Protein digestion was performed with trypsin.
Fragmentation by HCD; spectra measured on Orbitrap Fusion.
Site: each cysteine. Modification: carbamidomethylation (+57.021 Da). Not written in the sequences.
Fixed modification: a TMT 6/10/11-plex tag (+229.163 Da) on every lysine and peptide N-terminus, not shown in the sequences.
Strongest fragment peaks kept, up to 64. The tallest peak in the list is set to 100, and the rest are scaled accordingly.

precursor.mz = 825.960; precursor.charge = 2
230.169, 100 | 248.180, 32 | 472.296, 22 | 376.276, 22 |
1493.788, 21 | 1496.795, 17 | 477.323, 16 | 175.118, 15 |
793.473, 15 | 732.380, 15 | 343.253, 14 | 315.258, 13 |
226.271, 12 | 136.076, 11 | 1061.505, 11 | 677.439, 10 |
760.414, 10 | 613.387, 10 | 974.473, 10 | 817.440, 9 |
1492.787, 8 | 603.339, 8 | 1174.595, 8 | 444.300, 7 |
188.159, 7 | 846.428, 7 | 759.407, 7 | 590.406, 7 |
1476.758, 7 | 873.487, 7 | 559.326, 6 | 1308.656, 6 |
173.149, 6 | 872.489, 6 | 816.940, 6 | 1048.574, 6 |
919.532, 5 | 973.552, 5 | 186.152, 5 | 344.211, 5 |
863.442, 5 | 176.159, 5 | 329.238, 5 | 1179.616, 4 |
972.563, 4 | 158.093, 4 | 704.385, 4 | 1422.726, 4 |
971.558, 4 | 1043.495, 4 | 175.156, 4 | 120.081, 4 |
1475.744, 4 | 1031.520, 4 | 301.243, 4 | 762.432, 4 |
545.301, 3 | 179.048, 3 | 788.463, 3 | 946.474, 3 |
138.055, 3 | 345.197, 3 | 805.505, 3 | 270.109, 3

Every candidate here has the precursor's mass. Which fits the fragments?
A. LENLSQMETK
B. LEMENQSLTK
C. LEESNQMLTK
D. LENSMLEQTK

B. Ion matches (b and y): 7 for A, 17 for B, 9 for C and 7 for D.

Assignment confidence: very strong, 99%
Interpreted peaks: whole tag = 230.169; a1 = 315.258; b1 = 343.253; y1 = 376.276; a2 = 444.300; b2 = 472.296; y2 = 477.323; y3 = 590.406; b3 = 603.339; y4 = 677.439; a4 = 704.385; b4 = 732.380; y5-NH3 = 788.463; y5 = 805.505; precursor-H2O++ = 816.940; precursor-NH3++ = 817.440; b5 = 846.428; y6 = 919.532; b6 = 974.473; b7-H2O = 1043.495; y7 = 1048.574; b7 = 1061.505; b8 = 1174.595; y8 = 1179.616; y9 = 1308.656